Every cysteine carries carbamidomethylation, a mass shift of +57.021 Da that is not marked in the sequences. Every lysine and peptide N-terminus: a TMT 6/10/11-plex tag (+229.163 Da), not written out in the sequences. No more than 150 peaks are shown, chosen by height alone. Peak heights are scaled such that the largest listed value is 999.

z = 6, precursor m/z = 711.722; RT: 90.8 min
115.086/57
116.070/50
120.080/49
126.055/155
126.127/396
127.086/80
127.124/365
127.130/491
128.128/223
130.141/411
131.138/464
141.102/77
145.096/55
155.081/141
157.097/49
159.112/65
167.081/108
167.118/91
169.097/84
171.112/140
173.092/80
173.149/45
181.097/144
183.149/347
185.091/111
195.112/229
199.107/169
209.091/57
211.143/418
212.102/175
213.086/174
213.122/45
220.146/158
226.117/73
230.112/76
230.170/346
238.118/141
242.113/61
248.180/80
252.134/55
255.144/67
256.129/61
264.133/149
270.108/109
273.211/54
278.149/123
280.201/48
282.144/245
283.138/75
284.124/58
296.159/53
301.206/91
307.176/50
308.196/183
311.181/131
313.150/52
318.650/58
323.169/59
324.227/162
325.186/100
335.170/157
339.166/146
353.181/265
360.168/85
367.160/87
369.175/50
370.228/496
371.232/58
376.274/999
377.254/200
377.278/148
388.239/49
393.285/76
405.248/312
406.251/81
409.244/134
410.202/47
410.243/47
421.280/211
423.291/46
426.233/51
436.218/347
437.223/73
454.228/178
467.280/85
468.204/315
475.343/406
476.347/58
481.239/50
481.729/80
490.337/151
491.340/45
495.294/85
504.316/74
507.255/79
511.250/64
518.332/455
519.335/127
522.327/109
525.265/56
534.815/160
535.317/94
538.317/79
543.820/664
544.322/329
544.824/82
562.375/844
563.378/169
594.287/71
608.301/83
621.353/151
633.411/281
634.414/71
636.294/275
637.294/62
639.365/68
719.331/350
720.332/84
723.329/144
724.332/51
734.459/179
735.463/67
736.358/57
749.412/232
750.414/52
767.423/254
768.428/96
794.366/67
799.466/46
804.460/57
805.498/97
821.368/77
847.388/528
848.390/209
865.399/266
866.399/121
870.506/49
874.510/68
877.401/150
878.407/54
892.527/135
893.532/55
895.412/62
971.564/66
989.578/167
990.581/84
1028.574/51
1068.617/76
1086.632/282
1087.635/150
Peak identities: y1 +K at 376.274, y2 +V at 475.343, y3 +S at 562.375, y4 +A at 633.411, y5 +T at 734.459, y6 +A at 805.498, y7 +S at 892.527, y8 +P at 989.578, y8²⁺ at 495.294, y9 +P at 1086.632, y9²⁺ at 543.820, b1 +A at 301.206, b2 +S(+79.97) at 468.204, b4 +PA at 636.294, b6 +TQ at 865.399, y7-H2O at 874.510, y8-H2O at 971.564, y9-H2O at 1068.617, y9-H2O²⁺ at 534.815, b2-H3PO4 at 370.228, b3-H3PO4 at 467.280, b4-H3PO4 at 538.317, b5-H3PO4 at 639.365, b5-H2O at 719.331, b6-H3PO4 at 767.423, b6-H2O at 847.388, a1 at 273.211, a4 at 608.301, internal-GP-CO at 127.086, internal-PA-CO at 141.102, internal-AT-CO at 145.096, internal-GP at 155.081, internal-VG at 157.097, internal-PS-H2O at 167.081, internal-PP-CO at 167.118, internal-PA at 169.097, internal-PT-CO at 171.112, internal-AT at 173.092, internal-PT-H2O at 181.097, internal-PL-CO at 183.149, internal-PS at 185.091, internal-PP at 195.112, internal-PT at 199.107, internal-PL at 211.143, internal-GGP at 212.102, internal-PD at 213.086, internal-QP at 226.117, internal-TQ at 230.112, internal-PSA-H2O at 238.118, internal-PSA at 256.129, internal-PPS-H2O at 264.133, internal-GPD at 270.108, internal-PTP-H2O at 278.149, internal-PPS at 282.144, internal-GGPA at 283.138, internal-PDA at 284.124, internal-PTP at 296.159, internal-PPL at 308.196, internal-QPP at 323.169, internal-PLL at 324.227, internal-PPSA at 353.181, internal-PPPL at 405.248, internal-PTPL at 409.244, internal-PPLL at 421.280, internal-PPSAT at 454.228, internal-PPSATG at 511.250, internal-PPPLL at 518.332, internal-PTPLL at 522.327, internal-PPSATA at 525.265, tag ion at 230.170, tag reporter at 126.127, tag reporter at 127.124, tag reporter at 127.130, tag reporter at 128.128, tag reporter at 130.141, tag reporter at 131.138, b2-H3PO4 iso1 at 371.232, y1 iso1 at 377.278, internal-PPPL iso1 at 406.251, y2 iso1 at 476.347, internal-PPPLL iso1 at 519.335, y9-H2O²⁺ iso1 at 535.317, y9²⁺ iso1 at 544.322, y9²⁺ iso2 at 544.824, y3 iso1 at 563.378, y4 iso1 at 634.414, b4 iso1 at 637.294, b5-H2O iso1 at 720.332, y5 iso1 at 735.463, b6-H3PO4 iso1 at 768.428, b6-H2O iso1 at 848.390, b6 iso1 at 866.399, y7 iso1 at 893.532, y8 iso1 at 990.581, y9 iso1 at 1087.635
Matches: {"AS(+79.97)PATQPPPLLPPSATGPDATVGGPAPTPLLPPSATASVK": "90%"}
Modified residues: phosphorylation on S2
Molecular formula: C184[13C]8H313N44[15N]2O60P
Theoretical neutral mass: 4264.2802 Da
Explained intensity: 80%
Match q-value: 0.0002
Source protein: KH domain-containing, RNA-binding, signal transduction-associated protein 1 (KHDRBS1, Q07666)
Precursor neutral mass: 4264.288 Da
Residues the ladder does not order: P3-A4, T5-Q6, P7-L31

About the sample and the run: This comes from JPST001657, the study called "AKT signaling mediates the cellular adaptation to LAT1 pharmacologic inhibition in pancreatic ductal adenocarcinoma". The sample derives from Homo sapiens. Digestion enzyme: trypsin. Acquisition was done on Q Exactive.